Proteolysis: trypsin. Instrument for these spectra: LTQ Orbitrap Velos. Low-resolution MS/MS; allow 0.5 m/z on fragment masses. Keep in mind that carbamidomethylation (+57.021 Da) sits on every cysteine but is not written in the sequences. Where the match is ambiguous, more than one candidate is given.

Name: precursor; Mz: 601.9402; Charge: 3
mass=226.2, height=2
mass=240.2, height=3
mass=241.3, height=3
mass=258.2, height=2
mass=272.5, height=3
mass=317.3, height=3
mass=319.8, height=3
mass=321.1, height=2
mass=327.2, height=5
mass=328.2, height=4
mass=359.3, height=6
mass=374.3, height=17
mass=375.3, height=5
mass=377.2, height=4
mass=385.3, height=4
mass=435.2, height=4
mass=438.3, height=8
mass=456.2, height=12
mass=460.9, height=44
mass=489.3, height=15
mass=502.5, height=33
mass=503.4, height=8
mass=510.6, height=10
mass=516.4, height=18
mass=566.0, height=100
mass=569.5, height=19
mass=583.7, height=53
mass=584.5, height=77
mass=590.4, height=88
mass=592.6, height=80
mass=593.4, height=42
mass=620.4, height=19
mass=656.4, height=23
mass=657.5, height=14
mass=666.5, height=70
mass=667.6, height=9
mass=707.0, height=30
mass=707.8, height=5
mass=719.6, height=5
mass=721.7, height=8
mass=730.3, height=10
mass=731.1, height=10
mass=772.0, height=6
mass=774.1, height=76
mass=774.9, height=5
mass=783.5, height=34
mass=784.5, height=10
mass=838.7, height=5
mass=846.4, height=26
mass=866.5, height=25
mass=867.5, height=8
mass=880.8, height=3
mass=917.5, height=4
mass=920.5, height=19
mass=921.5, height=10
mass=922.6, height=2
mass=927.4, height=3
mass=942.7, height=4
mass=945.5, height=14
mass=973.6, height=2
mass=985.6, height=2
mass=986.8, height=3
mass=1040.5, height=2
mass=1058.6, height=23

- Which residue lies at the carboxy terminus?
  Arginine (R).

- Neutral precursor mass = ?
  Take the m/z, subtract 1.00728, multiply what remains by 3, and you get 1802.799 Da.

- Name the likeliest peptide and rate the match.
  {"QESQSNPLHYMDQAR": 0.99}

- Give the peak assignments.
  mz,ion
240.2,b2-H2O
258.2,b2
317.3,a3
327.2,b3-H2O
374.3,y3
375.3,y3 isotope
456.2,b4-NH3
460.9,y7++
489.3,y4
502.5,b9-H2O++
516.4,y13+++
566.0,y9++
592.6,b10++
620.4,y5
656.4,b6-H2O
666.5,y11++
707.0,b12-H2O++
730.3,y12++
774.1,y13++
783.5,y6
784.5,y6 isotope
920.5,y7
921.5,y7 isotope

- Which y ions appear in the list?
  y3, y4, y5, y6, y7, y9, y11, y12 and y13.

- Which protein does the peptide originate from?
  Flowering time control protein FPA (FPA, Q8LPQ9), residues 574 to 588; it is shared, with other genes numbering 4.

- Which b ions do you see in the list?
  b2 and b10.